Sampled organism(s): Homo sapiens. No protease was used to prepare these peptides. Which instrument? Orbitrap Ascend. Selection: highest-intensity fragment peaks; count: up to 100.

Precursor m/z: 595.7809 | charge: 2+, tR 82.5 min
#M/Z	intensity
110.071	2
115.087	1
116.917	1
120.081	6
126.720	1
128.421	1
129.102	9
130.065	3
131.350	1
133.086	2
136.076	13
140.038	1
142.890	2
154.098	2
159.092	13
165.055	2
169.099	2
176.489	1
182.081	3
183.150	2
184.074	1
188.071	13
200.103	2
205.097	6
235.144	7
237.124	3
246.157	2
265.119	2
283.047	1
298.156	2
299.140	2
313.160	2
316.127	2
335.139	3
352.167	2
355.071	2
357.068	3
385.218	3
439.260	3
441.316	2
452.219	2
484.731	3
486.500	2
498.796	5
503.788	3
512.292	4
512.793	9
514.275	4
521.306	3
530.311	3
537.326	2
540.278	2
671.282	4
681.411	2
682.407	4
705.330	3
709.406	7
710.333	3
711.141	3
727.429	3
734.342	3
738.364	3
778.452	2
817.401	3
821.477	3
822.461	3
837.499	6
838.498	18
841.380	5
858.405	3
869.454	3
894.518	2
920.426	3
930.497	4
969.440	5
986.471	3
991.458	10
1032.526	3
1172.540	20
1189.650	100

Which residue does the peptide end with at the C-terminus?
Tryptophan [W].

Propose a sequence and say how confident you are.
QAAWRNMQW, 99%

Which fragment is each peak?
y(1) at 205.097, y(5) at 734.342, y(6) at 920.426, y(7) at 991.458, b(2) at 200.103, b(7) at 858.405, b(8) at 986.471, y(2)-NH3 at 316.127, b(5)-H2O^2 at 298.156, b(6)-NH3 at 710.333, b(7)-NH3 at 841.380, b(8)-NH3 at 969.440, b(8)-H2O^2 at 484.731, Imm-W at 159.092

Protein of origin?
Serine-protein kinase ATM (ATM, Q13315), residues 2101 to 2109.

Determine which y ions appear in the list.
y1, y5, y6 and y7.